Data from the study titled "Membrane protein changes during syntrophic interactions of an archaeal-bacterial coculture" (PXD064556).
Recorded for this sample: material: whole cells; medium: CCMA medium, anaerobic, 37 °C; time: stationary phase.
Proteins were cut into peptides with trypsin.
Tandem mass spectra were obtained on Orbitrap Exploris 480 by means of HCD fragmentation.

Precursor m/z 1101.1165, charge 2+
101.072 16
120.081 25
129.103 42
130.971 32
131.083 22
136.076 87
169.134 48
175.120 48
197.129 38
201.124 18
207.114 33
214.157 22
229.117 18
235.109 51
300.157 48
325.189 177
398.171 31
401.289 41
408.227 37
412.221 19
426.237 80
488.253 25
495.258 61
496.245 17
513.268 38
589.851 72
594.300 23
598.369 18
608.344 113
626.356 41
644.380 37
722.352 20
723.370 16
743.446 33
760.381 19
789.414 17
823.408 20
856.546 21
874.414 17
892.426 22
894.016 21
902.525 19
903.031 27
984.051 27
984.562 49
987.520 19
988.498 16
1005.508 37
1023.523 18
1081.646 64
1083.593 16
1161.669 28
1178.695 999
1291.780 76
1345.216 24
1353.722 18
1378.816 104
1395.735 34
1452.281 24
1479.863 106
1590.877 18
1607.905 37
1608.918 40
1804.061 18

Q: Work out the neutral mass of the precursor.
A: 2200.218 Da, which is the difference m/z − 1.00728 multiplied by 2.

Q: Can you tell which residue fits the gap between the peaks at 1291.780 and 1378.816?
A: Gap: 87.036 | Match: serine (S) | Residue mass: 87.032

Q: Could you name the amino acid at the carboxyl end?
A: R, arginine.

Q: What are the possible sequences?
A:
  SFYPVQTSLPPQLVQDLIR	high, 90%

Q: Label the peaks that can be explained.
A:
175.120 → y1
401.289 → y3
644.380 → y5
743.446 → y6
1081.646 → y9
1178.695 → y10
589.851 → y10 2+
1291.780 → y11
1378.816 → y12
1479.863 → y13
1607.905 → y14
1804.061 → y16
902.525 → y16 2+
984.051 → y17 2+
235.109 → b2
398.171 → b3
594.300 → b5
722.352 → b6
823.408 → b7
1023.523 → b9
626.356 → y5-H2O
1161.669 → y10-NH3
1590.877 → y14-NH3
894.016 → y16-NH3 2+
892.426 → b8-H2O
1005.508 → b9-H2O
207.114 → a2
169.134 → internal-PV-CO
197.129 → internal-PV
201.124 → internal-SL
229.117 → internal-DL
325.189 → internal-PVQ
426.237 → internal-PVQT
488.253 → internal-YPVQ
513.268 → internal-PVQTS
101.072 → Q immonium
120.081 → F immonium
136.076 → Y immonium
903.031 → y16 2+ M+1
1608.918 → y14 M+1

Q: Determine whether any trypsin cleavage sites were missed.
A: None present.